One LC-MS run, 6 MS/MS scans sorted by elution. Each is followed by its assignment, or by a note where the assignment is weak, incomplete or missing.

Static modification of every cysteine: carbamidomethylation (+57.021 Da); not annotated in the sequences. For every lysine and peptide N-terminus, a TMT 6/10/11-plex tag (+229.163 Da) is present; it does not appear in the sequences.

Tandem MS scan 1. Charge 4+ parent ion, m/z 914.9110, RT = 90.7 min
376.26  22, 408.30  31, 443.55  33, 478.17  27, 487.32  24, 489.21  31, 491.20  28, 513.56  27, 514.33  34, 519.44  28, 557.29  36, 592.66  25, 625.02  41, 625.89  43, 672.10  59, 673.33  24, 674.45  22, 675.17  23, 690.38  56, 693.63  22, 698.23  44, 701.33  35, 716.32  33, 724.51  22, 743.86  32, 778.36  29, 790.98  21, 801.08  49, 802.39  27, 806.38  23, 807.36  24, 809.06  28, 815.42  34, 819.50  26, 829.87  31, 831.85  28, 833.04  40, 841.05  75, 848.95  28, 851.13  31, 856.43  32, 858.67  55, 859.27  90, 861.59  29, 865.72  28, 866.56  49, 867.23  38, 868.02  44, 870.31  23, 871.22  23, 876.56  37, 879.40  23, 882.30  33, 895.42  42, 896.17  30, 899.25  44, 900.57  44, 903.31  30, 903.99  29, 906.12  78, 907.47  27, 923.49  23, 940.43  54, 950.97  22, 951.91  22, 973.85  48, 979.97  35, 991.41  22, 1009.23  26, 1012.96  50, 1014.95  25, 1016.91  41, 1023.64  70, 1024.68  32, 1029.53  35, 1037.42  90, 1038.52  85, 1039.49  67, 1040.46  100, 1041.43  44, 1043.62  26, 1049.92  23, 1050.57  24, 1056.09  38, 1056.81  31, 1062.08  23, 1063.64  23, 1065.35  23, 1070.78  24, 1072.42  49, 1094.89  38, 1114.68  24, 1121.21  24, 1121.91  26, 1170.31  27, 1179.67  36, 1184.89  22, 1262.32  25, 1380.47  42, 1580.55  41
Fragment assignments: 478.17 (a2), 491.20 (y4), 802.39 (y7), 859.27 (y8), 1037.42 (b8), 1179.67 (b24++)
Candidates:
1. LYQSAGGMPGGMPGGFPGGGAPPSGGAS(ph)SGPTIEEVD via the M+1 peak (0.20)
2. LYQSAGGMPGGMPGGFPGGGAPPSGGASS(ph)GPTIEEVD via the M+1 peak (0.15)
3. LYQSAGGMPGGMPGGFPGGGAPPS(ph)GGASSGPTIEEVD via the M+1 peak (0.10)
4. LY(ph)QSAGGMPGGMPGGFPGGGAPPSGGASSGPTIEEVD via the M+1 peak (0.05)
The peaks do not settle the modification site.

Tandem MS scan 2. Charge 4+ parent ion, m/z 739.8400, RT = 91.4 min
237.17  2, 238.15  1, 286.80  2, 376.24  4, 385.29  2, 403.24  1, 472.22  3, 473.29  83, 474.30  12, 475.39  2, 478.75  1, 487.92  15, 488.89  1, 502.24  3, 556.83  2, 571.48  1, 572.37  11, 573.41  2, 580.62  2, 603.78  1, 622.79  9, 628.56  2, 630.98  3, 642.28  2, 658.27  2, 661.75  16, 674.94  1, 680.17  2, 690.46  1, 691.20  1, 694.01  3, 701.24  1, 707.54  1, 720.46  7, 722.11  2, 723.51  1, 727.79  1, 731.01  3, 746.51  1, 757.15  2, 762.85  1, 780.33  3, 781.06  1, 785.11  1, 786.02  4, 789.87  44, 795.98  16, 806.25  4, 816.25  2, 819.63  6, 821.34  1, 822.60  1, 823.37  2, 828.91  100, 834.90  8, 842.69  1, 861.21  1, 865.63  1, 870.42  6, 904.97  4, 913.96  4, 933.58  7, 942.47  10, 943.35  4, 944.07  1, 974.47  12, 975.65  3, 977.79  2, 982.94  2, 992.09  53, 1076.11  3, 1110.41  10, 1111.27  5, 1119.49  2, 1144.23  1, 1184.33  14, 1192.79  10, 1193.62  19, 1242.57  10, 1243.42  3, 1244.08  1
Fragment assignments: none made
Candidates: no peptide assigned

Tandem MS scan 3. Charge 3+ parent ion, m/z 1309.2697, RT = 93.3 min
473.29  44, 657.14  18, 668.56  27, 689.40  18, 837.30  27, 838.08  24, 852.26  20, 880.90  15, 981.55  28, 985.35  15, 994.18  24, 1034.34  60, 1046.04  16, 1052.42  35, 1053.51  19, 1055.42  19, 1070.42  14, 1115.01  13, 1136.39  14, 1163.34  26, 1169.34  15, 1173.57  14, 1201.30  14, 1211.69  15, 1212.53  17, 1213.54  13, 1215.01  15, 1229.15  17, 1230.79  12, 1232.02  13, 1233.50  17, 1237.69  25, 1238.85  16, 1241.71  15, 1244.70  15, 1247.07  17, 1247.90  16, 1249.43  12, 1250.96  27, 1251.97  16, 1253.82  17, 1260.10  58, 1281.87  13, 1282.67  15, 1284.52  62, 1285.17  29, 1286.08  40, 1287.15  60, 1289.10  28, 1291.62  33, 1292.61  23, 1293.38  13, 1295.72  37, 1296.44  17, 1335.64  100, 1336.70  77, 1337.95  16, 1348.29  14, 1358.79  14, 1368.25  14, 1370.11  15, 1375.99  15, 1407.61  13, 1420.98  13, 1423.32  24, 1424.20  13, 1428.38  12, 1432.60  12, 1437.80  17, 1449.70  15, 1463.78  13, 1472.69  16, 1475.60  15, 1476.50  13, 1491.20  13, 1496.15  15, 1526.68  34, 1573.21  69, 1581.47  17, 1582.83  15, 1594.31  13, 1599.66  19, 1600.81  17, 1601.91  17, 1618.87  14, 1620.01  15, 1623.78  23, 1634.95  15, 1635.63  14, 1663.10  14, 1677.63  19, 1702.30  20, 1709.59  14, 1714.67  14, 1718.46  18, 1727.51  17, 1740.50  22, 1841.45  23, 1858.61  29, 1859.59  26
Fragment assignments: 473.29 (y2), 689.40 (y4), 852.26 (y5), 981.55 (y6), 1034.34 (y15++), 1052.42 (y7), 1053.51 (y7 iso1), 1055.42 (b7), 1163.34 (y18++), 1169.34 (b8), 1295.72 (b21++), 1335.64 (y9), 1336.70 (y9 iso1), 1463.78 (b24-H2O++), 1472.69 (b24++), 1599.66 (b12), 1600.81 (b12 iso1), 1618.87 (b26++), 1677.63 (b28-H3PO4++), 1714.67 (b13), 1740.50 (y28++), 1858.61 (b15), 1859.59 (b15 iso1)
Candidates:
1. SEGFELYNNSTQN(deam)GSPES(ph)PQLPWAEYSEPK via the M+1 peak (0.50)
2. SEGFELYNN(deam)STQNGSPES(ph)PQLPWAEYSEPK via the M+1 peak (0.20)
3. SEGFELYN(deam)NSTQNGSPES(ph)PQLPWAEYSEPK via the M+1 peak (0.05)

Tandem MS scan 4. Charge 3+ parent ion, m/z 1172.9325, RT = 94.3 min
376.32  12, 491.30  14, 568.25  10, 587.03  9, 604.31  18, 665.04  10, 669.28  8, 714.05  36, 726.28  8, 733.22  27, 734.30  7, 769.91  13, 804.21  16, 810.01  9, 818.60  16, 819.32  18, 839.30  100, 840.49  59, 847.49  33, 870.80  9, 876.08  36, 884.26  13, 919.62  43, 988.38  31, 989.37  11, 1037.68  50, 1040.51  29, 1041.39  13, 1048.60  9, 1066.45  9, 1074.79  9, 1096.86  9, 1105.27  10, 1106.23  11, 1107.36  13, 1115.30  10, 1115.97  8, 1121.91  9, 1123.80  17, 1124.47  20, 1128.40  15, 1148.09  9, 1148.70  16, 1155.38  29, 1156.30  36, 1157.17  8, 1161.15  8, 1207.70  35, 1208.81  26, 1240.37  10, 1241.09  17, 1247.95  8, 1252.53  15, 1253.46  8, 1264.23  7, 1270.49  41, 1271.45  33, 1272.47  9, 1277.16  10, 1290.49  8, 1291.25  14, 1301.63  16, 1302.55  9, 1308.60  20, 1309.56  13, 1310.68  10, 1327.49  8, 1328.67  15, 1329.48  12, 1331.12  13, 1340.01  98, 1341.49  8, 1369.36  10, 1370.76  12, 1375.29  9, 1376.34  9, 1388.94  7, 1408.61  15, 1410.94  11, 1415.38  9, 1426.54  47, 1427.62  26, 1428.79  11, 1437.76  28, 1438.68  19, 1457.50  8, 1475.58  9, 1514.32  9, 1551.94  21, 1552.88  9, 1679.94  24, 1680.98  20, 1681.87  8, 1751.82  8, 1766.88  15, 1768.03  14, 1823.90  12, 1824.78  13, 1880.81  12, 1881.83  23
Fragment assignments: 376.32 (y1), 491.30 (y2), 568.25 (b3), 604.31 (y3), 669.28 (b4), 714.05 (y11++), 726.28 (b5), 733.22 (y4), 734.30 (y4 iso1), 804.21 (y5), 839.30 (b6), 840.49 (b6 iso1), 847.49 (y14++), 876.08 (y15++), 884.26 (b15++), 919.62 (y16++), 988.38 (y7), 989.37 (y7 iso1), 1037.68 (b8), 1040.51 (y18++), 1074.79 (b20++), 1105.27 (y19++), 1124.47 (b21++), 1155.38 (y8), 1207.70 (b10), 1208.81 (b10 iso1), 1240.37 (y22++), 1252.53 (y9-H2O), 1270.49 (y9), 1271.45 (y9 iso1), 1291.25 (y23++), 1308.60 (b11), 1309.56 (b11 iso1), 1328.67 (y11-H3PO4), 1329.48 (y11-H3PO4 iso1), 1340.01 (y24++), 1369.36 (y10), 1408.61 (y11-H2O or b27-H3PO4++), 1426.54 (y11), 1427.62 (y11 iso1), 1437.76 (b12), 1438.68 (b12 iso1), 1457.50 (b27++), 1475.58 (y27++), 1551.94 (b13), 1552.88 (b13 iso1), 1679.94 (b14), 1680.98 (b14 iso1), 1766.88 (b15), 1768.03 (b15 iso1), 1823.90 (b16), 1824.78 (b16 iso1), 1880.81 (b17)
Candidates:
1. PLQTGLPTGLTENQSGGPLGVDS(ph)PSAELDK (0.95)
PTMs: phosphorylation on S23 | Protein: Polyhomeotic-like protein 1 (PHC1, P78364) | Residues the ladder does not order: P1-Q3, G9-L10, P18-L19, P24-S25

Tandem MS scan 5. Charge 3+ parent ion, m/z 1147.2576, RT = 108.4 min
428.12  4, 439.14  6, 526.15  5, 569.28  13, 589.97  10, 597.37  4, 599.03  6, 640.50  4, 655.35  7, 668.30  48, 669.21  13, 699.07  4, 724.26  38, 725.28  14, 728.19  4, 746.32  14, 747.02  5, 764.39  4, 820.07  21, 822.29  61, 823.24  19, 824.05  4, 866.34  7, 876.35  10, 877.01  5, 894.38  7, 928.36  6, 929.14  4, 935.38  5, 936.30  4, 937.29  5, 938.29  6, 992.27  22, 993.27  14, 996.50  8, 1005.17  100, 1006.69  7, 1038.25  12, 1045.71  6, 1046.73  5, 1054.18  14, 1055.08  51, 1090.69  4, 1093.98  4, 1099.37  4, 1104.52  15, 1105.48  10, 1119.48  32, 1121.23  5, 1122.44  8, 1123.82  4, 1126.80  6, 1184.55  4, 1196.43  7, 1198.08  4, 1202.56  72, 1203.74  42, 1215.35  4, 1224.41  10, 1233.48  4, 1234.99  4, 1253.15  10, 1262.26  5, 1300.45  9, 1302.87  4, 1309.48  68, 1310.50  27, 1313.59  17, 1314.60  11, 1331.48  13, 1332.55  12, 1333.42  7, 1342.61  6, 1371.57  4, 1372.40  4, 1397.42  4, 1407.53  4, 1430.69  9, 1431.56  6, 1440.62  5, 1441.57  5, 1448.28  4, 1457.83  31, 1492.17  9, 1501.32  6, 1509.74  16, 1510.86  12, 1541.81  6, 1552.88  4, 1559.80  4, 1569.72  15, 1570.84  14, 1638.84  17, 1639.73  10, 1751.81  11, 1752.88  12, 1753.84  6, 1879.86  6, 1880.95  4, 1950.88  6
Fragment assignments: 428.12 (y4-H3PO4), 439.14 (y3), 526.15 (y4), 569.28 (b4), 668.30 (b5), 669.21 (b5 iso1), 724.26 (y7-H3PO4), 820.07 (b15++), 822.29 (y7), 823.24 (y7 iso1), 866.34 (b7), 876.35 (b16++), 894.38 (y9-H3PO4), 935.38 (y8), 937.29 (b8), 992.27 (y9), 993.27 (y9 iso1), 996.50 (b18-H2O++), 1005.17 (b18++), 1038.25 (b9), 1055.08 (b19++), 1104.52 (y11-H3PO4), 1119.48 (b20++), 1122.44 (y20++), 1184.55 (y11-H2O), 1196.43 (b11), 1202.56 (y11), 1203.74 (y11 iso1), 1224.41 (b22++), 1233.48 (y12-H3PO4), 1253.15 (b23++), 1309.48 (b24++ or b12), 1313.59 (y12-H2O), 1314.60 (y12-H2O iso1), 1331.48 (y12), 1430.69 (y13), 1431.56 (y13 iso1), 1457.83 (b27++), 1501.32 (b28++), 1509.74 (b14), 1510.86 (b14 iso1), 1559.80 (y14), 1638.84 (b15), 1639.73 (b15 iso1), 1751.81 (b16), 1752.88 (b16 iso1)
Candidates:
1. GPGQVPTATSALSLELQ(deam)EVEPLGLPQASPS(ph)R (0.80)

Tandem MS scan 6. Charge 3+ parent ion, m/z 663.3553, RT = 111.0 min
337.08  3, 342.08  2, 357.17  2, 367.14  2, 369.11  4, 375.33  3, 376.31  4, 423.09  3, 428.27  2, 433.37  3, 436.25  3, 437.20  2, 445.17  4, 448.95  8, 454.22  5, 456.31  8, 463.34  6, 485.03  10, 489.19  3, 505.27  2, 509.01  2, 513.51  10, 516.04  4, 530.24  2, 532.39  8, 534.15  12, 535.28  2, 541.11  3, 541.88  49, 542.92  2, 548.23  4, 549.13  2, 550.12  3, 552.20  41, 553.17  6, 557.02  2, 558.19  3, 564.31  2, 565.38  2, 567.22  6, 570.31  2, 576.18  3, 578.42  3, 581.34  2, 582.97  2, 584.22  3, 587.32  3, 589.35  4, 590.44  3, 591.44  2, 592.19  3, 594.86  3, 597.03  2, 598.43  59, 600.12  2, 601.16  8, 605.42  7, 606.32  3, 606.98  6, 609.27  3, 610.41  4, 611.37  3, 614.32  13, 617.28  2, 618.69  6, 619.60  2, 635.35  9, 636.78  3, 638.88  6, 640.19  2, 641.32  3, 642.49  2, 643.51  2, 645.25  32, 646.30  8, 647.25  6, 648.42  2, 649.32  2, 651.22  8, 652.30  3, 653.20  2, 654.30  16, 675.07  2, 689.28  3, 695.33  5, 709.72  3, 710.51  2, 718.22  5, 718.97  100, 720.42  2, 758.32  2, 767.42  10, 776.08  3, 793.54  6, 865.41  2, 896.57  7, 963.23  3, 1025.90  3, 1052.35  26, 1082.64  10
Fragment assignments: 357.17 (y4-H3PO4), 454.22 (y5-H3PO4), 456.31 (b2), 513.51 (b7++), 534.15 (y5-H2O), 535.28 (y5-H2O iso1), 541.88 (b8++), 552.20 (y5), 553.17 (y5 iso1), 567.22 (y6-H3PO4), 598.43 (b9++), 654.30 (b4), 695.33 (y7-H3PO4), 718.97 (b11++), 767.42 (b5 or b12++), 896.57 (b6), 1082.64 (b8)
Candidates:
1. IIPTLEEGLQLPS(ph)PTA (0.60)
2. IIPTLEEGLQLPSPT(ph)A (0.35)
The peaks do not settle the modification site.
Protein: Heterogeneous nuclear ribonucleoprotein K (HNRNPK, P61978)

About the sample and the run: Species sampled: Homo sapiens. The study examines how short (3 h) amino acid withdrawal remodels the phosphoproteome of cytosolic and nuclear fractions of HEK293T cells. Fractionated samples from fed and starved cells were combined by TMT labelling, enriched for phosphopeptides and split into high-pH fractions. Sample details: strain: HEK293T; material: cells; extract: phosphopeptide enrichment (Fe-NTA); fraction: 6. Digest: trypsin. Instrument: Orbitrap Fusion Lumos, CID. Expect fragment mass errors of up to 0.5 m/z.